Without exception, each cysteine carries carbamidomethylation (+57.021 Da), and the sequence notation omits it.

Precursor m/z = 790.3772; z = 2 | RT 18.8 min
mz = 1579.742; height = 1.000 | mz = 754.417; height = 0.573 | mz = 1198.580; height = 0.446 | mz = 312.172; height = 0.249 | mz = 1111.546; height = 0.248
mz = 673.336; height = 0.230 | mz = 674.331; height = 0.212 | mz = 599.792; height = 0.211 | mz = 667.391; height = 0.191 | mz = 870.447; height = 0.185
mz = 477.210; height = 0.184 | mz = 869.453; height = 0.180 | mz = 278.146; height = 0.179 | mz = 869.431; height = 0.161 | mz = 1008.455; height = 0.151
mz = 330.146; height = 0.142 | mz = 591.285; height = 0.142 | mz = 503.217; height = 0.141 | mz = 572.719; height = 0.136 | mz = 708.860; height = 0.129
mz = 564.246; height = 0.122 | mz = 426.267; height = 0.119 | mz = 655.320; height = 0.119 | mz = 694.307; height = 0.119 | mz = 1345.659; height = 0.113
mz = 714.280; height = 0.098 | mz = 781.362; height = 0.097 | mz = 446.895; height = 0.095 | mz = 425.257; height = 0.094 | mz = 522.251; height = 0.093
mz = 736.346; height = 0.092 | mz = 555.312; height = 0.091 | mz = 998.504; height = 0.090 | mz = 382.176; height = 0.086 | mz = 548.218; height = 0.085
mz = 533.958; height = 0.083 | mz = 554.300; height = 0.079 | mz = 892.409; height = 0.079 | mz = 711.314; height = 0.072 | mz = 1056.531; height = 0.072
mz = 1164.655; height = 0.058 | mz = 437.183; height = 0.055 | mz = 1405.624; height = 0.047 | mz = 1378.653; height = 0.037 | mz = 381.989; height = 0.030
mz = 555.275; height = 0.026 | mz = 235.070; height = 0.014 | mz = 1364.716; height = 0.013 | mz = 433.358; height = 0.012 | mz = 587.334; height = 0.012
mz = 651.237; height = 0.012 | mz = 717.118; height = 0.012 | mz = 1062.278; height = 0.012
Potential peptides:
  YAFSGGQDSIELHR | 99%
PTMs: none | Formula: C69H102N20O23 | Explained intensity: 61% | Backbone bonds with an ion: 11 of 13 | Precursor neutral mass: 1578.740 Da | Order taken from the database: G5-Q7
Assigned peaks: 312.172: y2 +HR; 425.257: y3 +L; 554.300: y4 +E; 667.391: y5 +I; 754.417: y6 +S; 869.453: y7 +D; 1111.546: y10 +GGQ; 1198.580: y11 +S; 599.792: y11^2; 1345.659: y12 +F; 673.336: y12^2; 708.860: y13^2 +A; 382.176: b3 +YAF; 711.314: b7; 1405.624: b13; 591.285: y11-NH3^2; 1008.455: b10-H2O; 694.307: b13-H2O^2; 781.362: precursor-H2O^2; 1579.742: precursor

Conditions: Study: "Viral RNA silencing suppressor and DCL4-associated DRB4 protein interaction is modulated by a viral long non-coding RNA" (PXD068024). In terms of species, the sample is from Nicotiana benthamiana. Conditions of this sample: material: leaf; treatment: TurboID-EYFP-p14 (bait); extract: streptavidin enrichment of biotinylated proteins; dose: 200 µM biotin; time: 40 h post-infiltration plus 6 h biotin; method: timsTOF Pro 2, DDA. Proteolysis was carried out with trypsin.